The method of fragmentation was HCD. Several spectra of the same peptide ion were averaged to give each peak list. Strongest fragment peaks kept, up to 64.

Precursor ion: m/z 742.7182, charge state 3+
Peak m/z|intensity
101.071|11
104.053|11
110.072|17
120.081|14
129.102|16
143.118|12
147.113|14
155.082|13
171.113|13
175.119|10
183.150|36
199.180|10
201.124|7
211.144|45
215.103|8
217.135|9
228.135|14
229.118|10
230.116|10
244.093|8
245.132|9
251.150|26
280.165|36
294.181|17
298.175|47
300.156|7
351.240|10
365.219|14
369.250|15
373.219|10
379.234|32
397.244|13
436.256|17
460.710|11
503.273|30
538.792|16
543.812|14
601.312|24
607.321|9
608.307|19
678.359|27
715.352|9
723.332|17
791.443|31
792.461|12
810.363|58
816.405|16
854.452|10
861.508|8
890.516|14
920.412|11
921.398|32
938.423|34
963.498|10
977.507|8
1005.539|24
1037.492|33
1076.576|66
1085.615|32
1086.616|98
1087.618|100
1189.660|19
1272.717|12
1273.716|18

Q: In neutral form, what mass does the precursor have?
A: 2225.133 Da, calculated as (m/z − 1.00728) × 3.

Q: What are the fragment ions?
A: 1076.576 (b10); 810.363 (y8); 938.423 (y9); 1037.492 (y10); 921.398 (y9-NH3); 791.443 (b7); 503.273 (b9(2+)); 678.359 (b6); 251.150 (LH internal); 1005.539 (b9); 608.307 (y6); 1189.660 (b11); 110.072 (immonium H); 723.332 (y7); 294.181 (y2); 436.256 (y4); 129.102 (y1-H2O); 538.792 (b10(2+)); 228.135 (VQ internal); 147.113 (y1); 120.081 (immonium F); 365.219 (y3); 890.516 (b8); 920.412 (y9-H2O); 101.071 (immonium Q); 460.710 (y9-H2O(2+)); 229.118 (b2); 607.321 (b5); 244.093 (GDA internal); 215.103 (VD internal); 300.156 (DAI internal); 201.124 (a2)

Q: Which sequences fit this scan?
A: LDLHQAIVDAIVQSDGDAAFK
Reliability: firm

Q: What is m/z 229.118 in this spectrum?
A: m/z 229.118 is identified as b2, representing the first 2 residues (LD), charge 1+.